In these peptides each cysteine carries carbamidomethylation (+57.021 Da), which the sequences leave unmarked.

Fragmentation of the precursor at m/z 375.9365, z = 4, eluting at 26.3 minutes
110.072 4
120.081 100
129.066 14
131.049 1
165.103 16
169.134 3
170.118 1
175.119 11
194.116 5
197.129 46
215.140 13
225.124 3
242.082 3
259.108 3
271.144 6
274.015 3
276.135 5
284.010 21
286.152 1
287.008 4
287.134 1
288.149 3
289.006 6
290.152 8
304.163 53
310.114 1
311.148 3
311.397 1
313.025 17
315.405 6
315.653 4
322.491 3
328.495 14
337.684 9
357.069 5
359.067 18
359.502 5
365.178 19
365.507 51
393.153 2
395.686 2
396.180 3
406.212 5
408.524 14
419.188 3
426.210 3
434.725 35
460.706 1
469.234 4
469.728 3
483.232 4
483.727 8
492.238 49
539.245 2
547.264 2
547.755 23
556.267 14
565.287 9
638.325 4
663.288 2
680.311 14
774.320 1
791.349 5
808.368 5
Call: EIFQN[+0.9840]GHVRDER, 99%
Mods: deamidation on N5
Share of listed intensity explained: 55%
Cleavages seen: 10 of 11
Source protein: Tryptophan 2,3-dioxygenase (TDO2, P48775)
Organism: Homo sapiens
Measured neutral mass: 1499.717 Da
Order not shown by the fragments: E1-I2
Fragment annotation:
175.12	y1
304.16	y2
419.19	y3
288.15	y4++
337.68	y5++
406.21	y6++
271.14	y6+++
434.73	y7++
290.15	y7+++
492.24	y8++
328.50	y8+++
556.27	y9++
315.41	y10++++
286.15	y2-H2O
287.13	y2-NH3
426.21	y7-NH3++
483.23	y8-H2O++
483.73	y8-NH3++
547.26	y9-H2O++
547.76	y9-NH3++
225.12	b2-H2O
215.14	a2
276.14	int FQ
310.11	int N[+0.9840]GH
110.07	imm(H)
120.08	imm(F)
315.65	y10++++ isotope

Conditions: The sample under study is from Homo sapiens. The peptides result from digestion with trypsin. The fragments were produced by HCD.